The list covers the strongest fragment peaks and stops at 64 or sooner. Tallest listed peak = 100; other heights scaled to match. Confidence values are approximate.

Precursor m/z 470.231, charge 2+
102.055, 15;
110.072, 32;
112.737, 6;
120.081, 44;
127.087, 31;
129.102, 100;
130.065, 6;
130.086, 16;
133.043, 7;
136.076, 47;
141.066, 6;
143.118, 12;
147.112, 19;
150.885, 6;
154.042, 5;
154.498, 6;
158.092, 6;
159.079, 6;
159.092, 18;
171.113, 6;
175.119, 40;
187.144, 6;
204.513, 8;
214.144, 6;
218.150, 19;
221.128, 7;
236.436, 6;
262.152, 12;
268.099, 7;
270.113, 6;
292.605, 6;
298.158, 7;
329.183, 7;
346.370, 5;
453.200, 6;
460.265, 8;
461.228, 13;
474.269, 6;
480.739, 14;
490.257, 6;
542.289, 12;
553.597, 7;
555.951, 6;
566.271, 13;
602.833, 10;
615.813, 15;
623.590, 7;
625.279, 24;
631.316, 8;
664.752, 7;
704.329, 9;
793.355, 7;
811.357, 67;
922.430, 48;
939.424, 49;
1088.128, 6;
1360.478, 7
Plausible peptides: {"KWYDEAK": "high, 98%"}
Theoretical neutral mass: 938.4498 Da | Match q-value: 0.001 | Precursor neutral mass: 938.447 Da | Stretches of unproven order: Y3-E5
Fragment assignments: [(102.055, "immonium E"), (129.102, "y1-H2O"), (130.086, "y1-NH3"), (136.076, "immonium Y"), (147.112, "y1"), (159.092, "immonium W"), (218.150, "y2"), (298.158, "b2-NH3"), (329.183, "y3-H2O"), (461.228, "precursor-H2O^2+"), (625.279, "y5"), (793.355, "b6"), (811.357, "y6")]

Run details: The biological source of the sample is Pseudomonas aeruginosa BWHPSA046. The sample: strain: PAO1; material: total cell lysate; extract: streptavidin enrichment of desthiobiotin-clicked proteins. Digestion was done with trypsin. The mass spectrometer used for acquisition was Q Exactive Plus. Fragment m/z values are singly charged equivalents where a charge could be assigned, and as recorded otherwise.